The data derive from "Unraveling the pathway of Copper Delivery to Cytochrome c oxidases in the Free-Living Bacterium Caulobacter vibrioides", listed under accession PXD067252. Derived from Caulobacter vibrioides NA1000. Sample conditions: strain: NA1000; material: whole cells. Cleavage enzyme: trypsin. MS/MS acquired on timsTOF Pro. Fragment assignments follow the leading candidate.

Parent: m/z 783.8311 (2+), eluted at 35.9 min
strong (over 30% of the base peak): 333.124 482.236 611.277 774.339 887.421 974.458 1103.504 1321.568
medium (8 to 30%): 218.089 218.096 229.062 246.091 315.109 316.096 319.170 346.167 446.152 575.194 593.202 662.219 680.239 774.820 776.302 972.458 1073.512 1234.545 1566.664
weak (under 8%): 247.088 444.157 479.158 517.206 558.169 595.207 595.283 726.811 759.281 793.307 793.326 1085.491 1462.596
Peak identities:
319.17: y(3) +GSR
482.24: y(4) +Y
611.28: y(5) +E
774.34: y(6) +Y
887.42: y(7) +L
974.46: y(8) +S
1103.50: y(9) +E
1234.55: y(10) +M
1321.57: y(11) +S
726.81: y(12) 2+ +M
246.09: b(2) +NM
333.12: b(3) +S
593.20: b(5) +ME
680.24: b(6) +S
793.33: b(7) +L
1085.49: y(9)-H2O
229.06: b(2)-NH3
315.11: b(3)-H2O
316.10: b(3)-NH3
446.15: b(4)-H2O
575.19: b(5)-H2O
662.22: b(6)-H2O
776.30: b(7)-NH3
218.10: a(2)
774.82: prec-H2O 2+
1566.66: prec
Ranked matches:
1) NMSMESLYEYGSR (0.99)
Molecular formula: C65H99N17O24S2 | Mass error: -0.9 ppm | Explained intensity: 85% | Taxon: Caulobacter vibrioides | Measured neutral mass: 1565.648 Da | Stretches of unproven order: G11-R13